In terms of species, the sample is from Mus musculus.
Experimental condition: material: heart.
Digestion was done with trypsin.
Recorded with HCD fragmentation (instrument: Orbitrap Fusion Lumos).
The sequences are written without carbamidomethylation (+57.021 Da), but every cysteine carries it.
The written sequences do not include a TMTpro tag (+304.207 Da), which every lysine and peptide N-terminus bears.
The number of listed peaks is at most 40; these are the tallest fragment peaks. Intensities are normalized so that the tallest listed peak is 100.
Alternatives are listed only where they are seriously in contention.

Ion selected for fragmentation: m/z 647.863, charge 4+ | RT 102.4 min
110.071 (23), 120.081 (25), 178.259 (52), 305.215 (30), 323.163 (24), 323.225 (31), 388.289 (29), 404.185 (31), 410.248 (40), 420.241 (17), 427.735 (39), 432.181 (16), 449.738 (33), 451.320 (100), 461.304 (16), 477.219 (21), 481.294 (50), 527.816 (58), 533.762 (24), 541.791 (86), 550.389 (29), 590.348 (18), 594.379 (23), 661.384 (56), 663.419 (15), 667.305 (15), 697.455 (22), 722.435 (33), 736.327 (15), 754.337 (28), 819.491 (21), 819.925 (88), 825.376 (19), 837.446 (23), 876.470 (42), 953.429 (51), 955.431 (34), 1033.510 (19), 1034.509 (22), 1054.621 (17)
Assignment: DSCSAQILILEPPYFVK
Chance of being right: 0.99
Monoisotopic mass: 2587.4217 Da
Cleavages seen: 9 of 16
Protein: Titin (Ttn, A2ASS6)
Location: 8837-8853
Taxon: Mus musculus
Measured neutral mass: 2587.423 Da
Annotation: 451.32 -> y1; 550.39 -> y2; 697.46 -> y3; 1054.62 -> y6; 527.82 -> y6++; 420.24 -> b1; 667.31 -> b3; 754.34 -> b4; 825.38 -> b5; 953.43 -> b6; 736.33 -> b4-H2O; 120.08 -> F immonium; 305.22 -> cleaved tag